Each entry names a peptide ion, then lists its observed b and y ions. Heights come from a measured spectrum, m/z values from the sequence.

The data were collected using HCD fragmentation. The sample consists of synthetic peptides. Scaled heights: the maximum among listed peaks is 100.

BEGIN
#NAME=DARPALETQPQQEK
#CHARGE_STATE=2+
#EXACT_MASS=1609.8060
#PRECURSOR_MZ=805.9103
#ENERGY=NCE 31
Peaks
147.113 : 12.4 = y1
276.155 : 12.2 = y2
343.172 : 20.7 = b3
377.198 : 2.3 = b7++
404.214 : 11.6 = y3
427.722 : 2.4 = b8++
491.751 : 2.2 = b9++
511.262 : 1.9 = b5
532.273 : 2.0 = y4
540.278 : 1.9 = b10++
624.346 : 8.3 = b6
629.325 : 55.8 = y5
634.828 : 2.5 = y11++
668.336 : 3.7 = b12++
712.878 : 2.5 = y12++
748.397 : 66.1 = y13++
753.389 : 17.8 = b7
854.437 : 12.0 = b8
858.432 : 6.0 = y7
982.495 : 100.0 = b9
987.474 : 4.7 = y8
1100.558 : 1.9 = y9
1207.607 : 23.1 = b11
1268.648 : 14.9 = y11
1335.665 : 12.7 = b12
1464.708 : 10.5 = b13
END

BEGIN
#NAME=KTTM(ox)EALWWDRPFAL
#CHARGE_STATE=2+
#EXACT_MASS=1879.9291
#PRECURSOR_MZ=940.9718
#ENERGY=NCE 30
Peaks
132.102 : 3.2 = y1
230.150 : 16.8 = b2
331.198 : 8.6 = b3
447.260 : 22.0 = y4
478.233 : 6.3 = b4
603.361 : 66.9 = y5
607.276 : 8.1 = b5
678.313 : 14.9 = b6
717.845 : 10.0 = b11++
718.388 : 40.4 = y6
791.397 : 27.0 = b7
826.401 : 5.1 = y13++
839.906 : 8.3 = b13++
875.424 : 10.7 = b14++
904.468 : 94.9 = y7
977.476 : 17.8 = b8
1090.547 : 100.0 = y8
1163.555 : 6.7 = b9
1203.631 : 49.1 = y9
1274.668 : 42.3 = y10
1278.582 : 7.9 = b10
1403.711 : 24.8 = y11
1550.746 : 6.3 = y12
1651.794 : 7.5 = y13
END

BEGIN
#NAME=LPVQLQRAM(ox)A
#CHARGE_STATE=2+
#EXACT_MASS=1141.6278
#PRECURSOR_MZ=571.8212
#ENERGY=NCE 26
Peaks
211.144 : 17.2 = b2
237.090 : 3.6 = y2
308.127 : 3.3 = y3
310.213 : 9.5 = b3
353.189 : 0.2 = y6++
417.219 : 2.5 = y7++
418.261 : 1.2 = b7++
438.271 : 12.6 = b4
453.780 : 2.0 = b8++
464.229 : 8.9 = y4
466.753 : 6.3 = y8++
515.279 : 100.0 = y9++
527.297 : 16.9 = b9++
551.355 : 6.2 = b5
592.287 : 20.6 = y5
679.414 : 3.3 = b6
705.371 : 23.6 = y6
833.430 : 30.4 = y7
835.515 : 2.8 = b7
906.552 : 3.0 = b8
932.498 : 20.7 = y8
1029.551 : 5.5 = y9
END

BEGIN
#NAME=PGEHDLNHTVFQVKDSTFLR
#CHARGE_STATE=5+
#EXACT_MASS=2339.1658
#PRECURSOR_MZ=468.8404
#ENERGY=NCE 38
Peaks
155.081 : 15.1 = b2
175.119 : 84.6 = y1
211.095 : 26.8 = b4++
218.139 : 3.2 = y3++
268.609 : 28.5 = b5++
284.124 : 18.8 = b3
288.203 : 77.8 = y2
300.803 : 13.8 = b8+++
325.151 : 13.8 = b6++
334.486 : 13.8 = b9+++
382.172 : 14.5 = b7++
421.183 : 18.4 = b4
433.740 : 10.6 = y7++
435.271 : 75.9 = y3
450.702 : 46.2 = b8++
501.225 : 36.9 = b9++
536.210 : 34.5 = b5
536.319 : 30.2 = y4
547.304 : 4.4 = y9++
550.760 : 15.7 = b10++
602.292 : 3.1 = b16+++
620.838 : 10.3 = y10++
623.351 : 94.1 = y5
649.294 : 10.5 = b6
688.323 : 8.5 = b12++
738.378 : 100.0 = y6
763.337 : 36.3 = b7
866.473 : 50.0 = y7
900.396 : 6.4 = b8
965.541 : 23.4 = y8
1093.600 : 6.8 = y9
END

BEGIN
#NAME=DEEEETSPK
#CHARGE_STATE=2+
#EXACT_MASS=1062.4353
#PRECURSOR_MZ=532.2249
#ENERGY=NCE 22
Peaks
244.166 : 16.7 = y2
245.077 : 76.1 = b2
331.198 : 22.0 = y3
374.119 : 19.3 = b3
410.190 : 4.2 = y7++
432.245 : 11.6 = y4
503.162 : 3.4 = b4
561.288 : 18.1 = y5
690.330 : 44.3 = y6
733.252 : 3.9 = b6
819.373 : 100.0 = y7
END